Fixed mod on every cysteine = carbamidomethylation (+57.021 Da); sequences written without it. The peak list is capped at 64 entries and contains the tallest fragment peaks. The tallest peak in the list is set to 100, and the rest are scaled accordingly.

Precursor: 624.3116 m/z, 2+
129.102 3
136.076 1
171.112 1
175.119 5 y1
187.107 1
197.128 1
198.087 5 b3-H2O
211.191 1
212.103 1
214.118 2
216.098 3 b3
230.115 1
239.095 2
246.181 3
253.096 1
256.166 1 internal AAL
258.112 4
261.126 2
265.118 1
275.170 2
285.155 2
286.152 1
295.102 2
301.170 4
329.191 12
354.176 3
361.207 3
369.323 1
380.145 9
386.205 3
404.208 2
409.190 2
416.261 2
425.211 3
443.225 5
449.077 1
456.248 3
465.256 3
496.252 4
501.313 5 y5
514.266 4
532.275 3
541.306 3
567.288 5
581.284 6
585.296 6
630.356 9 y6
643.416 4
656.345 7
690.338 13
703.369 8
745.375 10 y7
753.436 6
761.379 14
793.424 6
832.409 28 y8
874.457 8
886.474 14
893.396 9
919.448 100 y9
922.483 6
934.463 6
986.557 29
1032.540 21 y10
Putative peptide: GSALSSDEAALAR
Chance of being right: 90%
Other possibilities: none
Error: -5.4 ppm | Intensity explained: 43% | Species: Chlamydomonas reinhardtii | Precursor neutral mass: 1246.609 Da
Apparently also in the isolation window: AAATGAAAAAGSQLASAQEAGK (3+), giving b3 (214.12), y3 (275.17), b6 (443.23), y5 (532.28), b8 (585.30), y7 (690.34), y8 (761.38), y9 (874.46)

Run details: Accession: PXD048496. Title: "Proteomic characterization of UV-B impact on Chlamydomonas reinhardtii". Biological source: Chlamydomonas reinhardtii. Experimental condition: material: cells, membrane-enriched pellet; treatment: UV-B; time: 16 h; medium: High Salt Medium. For digestion, trypsin was used. Instrument = Q Exactive HF.